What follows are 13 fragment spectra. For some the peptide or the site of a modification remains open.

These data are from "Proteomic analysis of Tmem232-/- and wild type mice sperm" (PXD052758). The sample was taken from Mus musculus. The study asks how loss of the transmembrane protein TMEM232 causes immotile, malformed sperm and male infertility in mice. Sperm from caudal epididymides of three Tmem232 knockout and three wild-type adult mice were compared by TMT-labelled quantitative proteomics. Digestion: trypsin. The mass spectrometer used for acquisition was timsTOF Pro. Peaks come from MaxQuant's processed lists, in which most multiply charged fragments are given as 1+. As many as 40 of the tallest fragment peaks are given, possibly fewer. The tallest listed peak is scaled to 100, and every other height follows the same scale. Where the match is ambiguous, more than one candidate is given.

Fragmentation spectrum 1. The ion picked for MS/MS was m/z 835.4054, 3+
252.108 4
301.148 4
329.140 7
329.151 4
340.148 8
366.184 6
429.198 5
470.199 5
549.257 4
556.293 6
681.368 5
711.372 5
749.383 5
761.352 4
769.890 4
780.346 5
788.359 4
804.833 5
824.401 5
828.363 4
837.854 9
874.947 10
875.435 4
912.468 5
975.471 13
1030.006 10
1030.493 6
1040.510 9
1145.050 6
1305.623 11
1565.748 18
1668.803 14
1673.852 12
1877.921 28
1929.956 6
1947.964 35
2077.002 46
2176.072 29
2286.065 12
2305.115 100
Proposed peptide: AQEVEAELLESHQEETQQLHR
Reliability: 90%
Backbone bonds with an ion: 8 of 20
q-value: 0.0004
Interpreted peaks: 681.368 y5 | 1040.510 y8 +EET | 1305.623 y10 +HQ | 761.352 y12^2 +ES | 1947.964 y16 | 2077.002 y17 +E | 2176.072 y18 +V | 2305.115 y19 +E | 329.151 b3 +AQE | 1929.956 y16-H2O | 1030.006 y17-H2O^2 | 1030.493 y17-NH3^2 | 788.359 b14-H2O^2 | 301.148 a3 | 429.198 EVEA internal

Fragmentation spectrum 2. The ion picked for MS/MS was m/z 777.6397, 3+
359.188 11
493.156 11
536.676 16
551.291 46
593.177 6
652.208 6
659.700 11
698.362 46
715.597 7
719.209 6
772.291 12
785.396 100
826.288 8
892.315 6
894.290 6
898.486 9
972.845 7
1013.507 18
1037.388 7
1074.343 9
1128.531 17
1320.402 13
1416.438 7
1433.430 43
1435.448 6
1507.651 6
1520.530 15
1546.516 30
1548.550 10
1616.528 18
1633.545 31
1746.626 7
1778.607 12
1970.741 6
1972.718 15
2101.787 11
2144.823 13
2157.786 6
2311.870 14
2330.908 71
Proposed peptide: (ac)-MAMSVSAEDDDYESEPDQNR
Reliability: 60%
Interpreted peaks: 2330.908 precursor

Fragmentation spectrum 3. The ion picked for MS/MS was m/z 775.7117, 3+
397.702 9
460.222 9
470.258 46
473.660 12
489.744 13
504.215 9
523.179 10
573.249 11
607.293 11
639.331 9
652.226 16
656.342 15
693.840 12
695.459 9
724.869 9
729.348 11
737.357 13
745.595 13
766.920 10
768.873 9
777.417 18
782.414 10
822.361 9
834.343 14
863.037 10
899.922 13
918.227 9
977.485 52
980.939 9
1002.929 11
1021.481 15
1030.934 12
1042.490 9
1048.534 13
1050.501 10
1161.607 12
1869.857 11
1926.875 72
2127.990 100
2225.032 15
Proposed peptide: VVSLEDFMENLAPSHWPPEK
Reliability: 90%
Backbone bonds with an ion: 5 of 19
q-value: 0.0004
Interpreted peaks: 470.258 y4 | 656.342 y5 +W | 977.485 y8 +PSH | 1161.607 y10 +LA | 1926.875 y16 | 693.840 y12-H2O^2

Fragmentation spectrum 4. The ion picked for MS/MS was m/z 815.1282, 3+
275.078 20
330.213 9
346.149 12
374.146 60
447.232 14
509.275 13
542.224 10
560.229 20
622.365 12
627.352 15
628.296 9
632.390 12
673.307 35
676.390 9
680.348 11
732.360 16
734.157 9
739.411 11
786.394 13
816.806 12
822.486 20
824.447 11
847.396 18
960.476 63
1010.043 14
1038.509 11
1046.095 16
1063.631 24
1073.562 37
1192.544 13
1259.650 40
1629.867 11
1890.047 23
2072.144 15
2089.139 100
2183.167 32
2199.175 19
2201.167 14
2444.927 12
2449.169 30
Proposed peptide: LLQAQLQAQKEELQSLLHQPK
Reliability: 90%
Backbone bonds with an ion: 7 of 20
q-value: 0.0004
Interpreted peaks: 509.275 y4 | 622.365 y5 +L | 822.486 y7 +SL | 1063.631 y9 +LQ | 1890.047 y16 | 2089.139 y18 +AQ | 2072.144 b18 | 2199.175 y19-H2O | 2183.167 b19-NH3

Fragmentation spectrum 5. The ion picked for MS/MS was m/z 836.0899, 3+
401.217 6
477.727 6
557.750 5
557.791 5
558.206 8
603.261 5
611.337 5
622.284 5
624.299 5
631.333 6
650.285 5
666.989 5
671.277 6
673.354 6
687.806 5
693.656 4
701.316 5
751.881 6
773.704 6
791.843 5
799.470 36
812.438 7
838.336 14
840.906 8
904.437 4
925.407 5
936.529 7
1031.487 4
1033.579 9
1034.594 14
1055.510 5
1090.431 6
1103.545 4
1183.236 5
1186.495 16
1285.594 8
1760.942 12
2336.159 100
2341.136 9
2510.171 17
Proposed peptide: GIPMESMHVYQTVPHPGIQGSLK
Reliability: 90%
Backbone bonds with an ion: 7 of 22
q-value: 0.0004
Interpreted peaks: 799.470 y8 | 936.529 y9 +H | 1033.579 y10 +P | 812.438 y15^2 | 1760.942 y16 +H | 2336.159 y21 | 687.806 b12^2

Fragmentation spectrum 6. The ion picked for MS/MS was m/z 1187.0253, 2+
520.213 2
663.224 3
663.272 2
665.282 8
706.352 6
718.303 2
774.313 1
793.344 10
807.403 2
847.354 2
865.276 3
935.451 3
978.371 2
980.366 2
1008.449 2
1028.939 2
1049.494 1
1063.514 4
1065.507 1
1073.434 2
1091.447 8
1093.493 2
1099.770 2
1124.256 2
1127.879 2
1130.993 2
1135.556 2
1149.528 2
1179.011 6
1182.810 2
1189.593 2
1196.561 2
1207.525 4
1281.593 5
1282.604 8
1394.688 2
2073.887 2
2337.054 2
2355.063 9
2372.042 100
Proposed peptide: LWSSEDFSTINSNVGAGC(cam)WSR
Reliability: 90%
Backbone bonds with an ion: 6 of 20
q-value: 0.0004
Interpreted peaks: 665.282 y5 | 793.344 y7 +GA | 1093.493 y10 +SNV | 1207.525 y11 +N | 2073.887 y19 | 718.303 b6 | 1028.939 y19-NH3^2 | 847.354 b7-H2O

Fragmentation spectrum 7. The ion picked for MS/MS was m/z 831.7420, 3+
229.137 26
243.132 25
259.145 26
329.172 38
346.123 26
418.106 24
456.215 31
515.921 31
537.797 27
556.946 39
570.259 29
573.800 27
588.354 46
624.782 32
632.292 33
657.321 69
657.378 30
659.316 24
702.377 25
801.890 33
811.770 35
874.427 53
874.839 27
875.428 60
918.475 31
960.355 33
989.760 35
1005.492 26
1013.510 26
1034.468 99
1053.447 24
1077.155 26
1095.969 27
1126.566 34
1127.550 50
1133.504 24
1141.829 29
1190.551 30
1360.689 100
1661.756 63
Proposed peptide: IESELSKPVVYDVC(cam)DNQEIQK
Reliability: 90%
Backbone bonds with an ion: 7 of 20
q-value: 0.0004
Interpreted peaks: 874.427 y7 | 1034.468 y8 +C(cam) | 1133.504 y9 +V | 624.782 y10^2 +D | 1190.551 y20^2 | 243.132 b2 +IE | 659.316 b6 | 1360.689 b12 | 801.890 b14-NH3^2 | 346.123 ESE internal

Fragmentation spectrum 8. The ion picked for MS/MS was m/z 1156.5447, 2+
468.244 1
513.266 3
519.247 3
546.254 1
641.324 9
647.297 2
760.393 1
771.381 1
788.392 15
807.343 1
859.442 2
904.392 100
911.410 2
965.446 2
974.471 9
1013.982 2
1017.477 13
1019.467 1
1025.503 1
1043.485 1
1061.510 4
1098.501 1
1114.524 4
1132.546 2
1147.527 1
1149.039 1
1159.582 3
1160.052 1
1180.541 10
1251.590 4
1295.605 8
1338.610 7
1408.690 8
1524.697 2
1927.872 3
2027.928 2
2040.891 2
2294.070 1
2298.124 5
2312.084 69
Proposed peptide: DGLVGAQFWSAYIPC(cam)QTQDR
Reliability: 99%
Backbone bonds with an ion: 12 of 19
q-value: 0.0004
Interpreted peaks: 519.247 y4 | 807.343 y6 +C(cam)Q | 904.392 y7 +P | 1017.477 y8 +I | 1180.541 y9 +Y | 1251.590 y10 +A | 1338.610 y11 +S | 1524.697 y12 +W | 1927.872 y16 | 1013.982 y17^2 +V | 513.266 b6 | 641.324 b7 +Q | 788.392 b8 +F | 974.471 b9 +W | 1061.510 b10 +S | 1132.546 b11 +A | 1295.605 b12 +Y | 1408.690 b13 +I | 1043.485 b10-H2O | 1114.524 b11-H2O | 1147.527 precursor-H2O^2 | 2312.084 precursor

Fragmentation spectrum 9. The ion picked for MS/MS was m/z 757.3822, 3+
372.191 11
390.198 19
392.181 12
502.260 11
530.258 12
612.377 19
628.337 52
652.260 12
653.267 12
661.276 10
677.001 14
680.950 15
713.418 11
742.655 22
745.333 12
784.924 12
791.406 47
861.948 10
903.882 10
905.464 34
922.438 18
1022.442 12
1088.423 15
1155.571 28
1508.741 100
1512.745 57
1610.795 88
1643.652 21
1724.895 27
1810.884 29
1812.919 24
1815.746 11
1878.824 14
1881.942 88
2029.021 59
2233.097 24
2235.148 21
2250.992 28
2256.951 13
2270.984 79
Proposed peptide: ELFASLTPWAC(cam)GSHTPVLAGR
Reliability: 90%
Backbone bonds with an ion: 6 of 20
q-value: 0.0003
Interpreted peaks: 612.377 y6 | 713.418 y7 +T | 1508.741 y14 | 861.948 y16^2 +LT | 905.464 y17^2 +S | 390.198 b3 +ELF | 372.191 b3-H2O | 530.258 b5-H2O

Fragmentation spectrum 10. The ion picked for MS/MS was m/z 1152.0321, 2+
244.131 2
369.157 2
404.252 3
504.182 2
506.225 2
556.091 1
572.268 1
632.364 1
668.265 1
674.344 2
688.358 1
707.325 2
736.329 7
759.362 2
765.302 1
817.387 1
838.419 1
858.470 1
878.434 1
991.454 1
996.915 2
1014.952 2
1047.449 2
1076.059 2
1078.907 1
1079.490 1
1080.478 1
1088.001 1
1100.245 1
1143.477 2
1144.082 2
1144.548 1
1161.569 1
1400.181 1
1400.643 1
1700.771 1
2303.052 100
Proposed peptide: FKDDVMPGTYC(cam)EIDLDKEK
Reliability: 90%
Backbone bonds with an ion: 6 of 18
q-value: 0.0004
Interpreted peaks: 404.252 y3 +KEK | 632.364 y5 +LD | 707.325 y11^2 | 506.225 b4 | 736.329 b6 +VM | 991.454 b9 +PGT | 2303.052 precursor

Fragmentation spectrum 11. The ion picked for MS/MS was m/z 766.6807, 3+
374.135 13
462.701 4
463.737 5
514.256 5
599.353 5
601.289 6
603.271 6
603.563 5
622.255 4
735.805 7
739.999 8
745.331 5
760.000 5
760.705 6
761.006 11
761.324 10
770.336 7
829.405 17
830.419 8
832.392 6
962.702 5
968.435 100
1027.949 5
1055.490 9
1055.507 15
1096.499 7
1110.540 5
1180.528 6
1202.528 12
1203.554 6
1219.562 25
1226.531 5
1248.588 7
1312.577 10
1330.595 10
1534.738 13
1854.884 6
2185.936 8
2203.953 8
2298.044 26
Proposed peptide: LDTLRDDPEM(ox)QPTYEMAEK
Reliability: 90%
Backbone bonds with an ion: 7 of 18
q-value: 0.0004
Interpreted peaks: 770.336 y6 | 968.435 y8 +PT | 1096.499 y9 +Q | 599.353 b5 | 829.405 b7 +DD | 463.737 b8^2 +P | 1055.507 b9 +E | 1202.528 b10 +M(ox) | 1330.595 b11 +Q | 1226.531 y10-NH3 | 1312.577 b11-H2O | 761.006 precursor-NH3^3 | 374.135 PEM(ox) internal | 622.255 PTYEM internal

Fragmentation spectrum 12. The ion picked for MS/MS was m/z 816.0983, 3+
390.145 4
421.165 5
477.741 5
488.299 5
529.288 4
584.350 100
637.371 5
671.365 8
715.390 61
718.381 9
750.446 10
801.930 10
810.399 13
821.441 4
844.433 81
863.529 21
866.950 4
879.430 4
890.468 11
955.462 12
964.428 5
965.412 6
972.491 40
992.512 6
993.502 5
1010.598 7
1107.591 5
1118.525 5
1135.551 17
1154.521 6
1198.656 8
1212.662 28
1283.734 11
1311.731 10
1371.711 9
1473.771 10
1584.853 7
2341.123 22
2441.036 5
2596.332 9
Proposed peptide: LKPNPSLLFSDVYQEMPAQLR
Reliability: 99%
Backbone bonds with an ion: 10 of 20
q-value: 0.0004
Interpreted peaks: 584.350 y5 | 715.390 y6 +M | 844.433 y7 +E | 972.491 y8 +Q | 1135.551 y9 +Y | 637.371 b6 | 750.446 b7 +L | 863.529 b8 +L | 1010.598 b9 +F | 1212.662 b11 +SD | 1311.731 b12 +V | 801.930 b14^2 +YQ | 955.462 y8-NH3 | 477.741 y8-H2O^2 | 1118.525 y9-NH3 | 1584.853 b14-H2O | 1283.734 a12

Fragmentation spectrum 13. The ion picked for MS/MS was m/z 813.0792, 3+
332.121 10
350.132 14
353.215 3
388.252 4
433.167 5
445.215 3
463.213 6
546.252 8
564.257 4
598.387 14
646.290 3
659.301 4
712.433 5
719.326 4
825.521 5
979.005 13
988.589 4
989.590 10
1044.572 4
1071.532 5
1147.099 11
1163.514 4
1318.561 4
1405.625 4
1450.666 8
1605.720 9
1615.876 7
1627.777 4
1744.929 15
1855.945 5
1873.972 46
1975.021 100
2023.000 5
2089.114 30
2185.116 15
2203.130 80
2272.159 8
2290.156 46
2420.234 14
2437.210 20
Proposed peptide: FSDLTEEEFHTIYLNPLLQK
Reliability: 99%
Backbone bonds with an ion: 12 of 19
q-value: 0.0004
Interpreted peaks: 388.252 y3 +LQK | 598.387 y5 +PL | 712.433 y6 +N | 825.521 y7 +L | 988.589 y8 +Y | 1615.876 y13 | 1744.929 y14 +E | 1873.972 y15 +E | 1975.021 y16 +T | 1044.572 y17^2 +L | 2203.130 y18 +D | 2290.156 y19 +S | 350.132 b3 +FSD | 463.213 b4 +L | 564.257 b5 +T | 1855.945 y15-H2O | 979.005 y16-H2O^2 | 2185.116 y18-H2O | 2272.159 y19-H2O | 332.121 b3-H2O | 445.215 b4-H2O | 546.252 b5-H2O | 1318.561 b11-H2O | 2437.210 precursor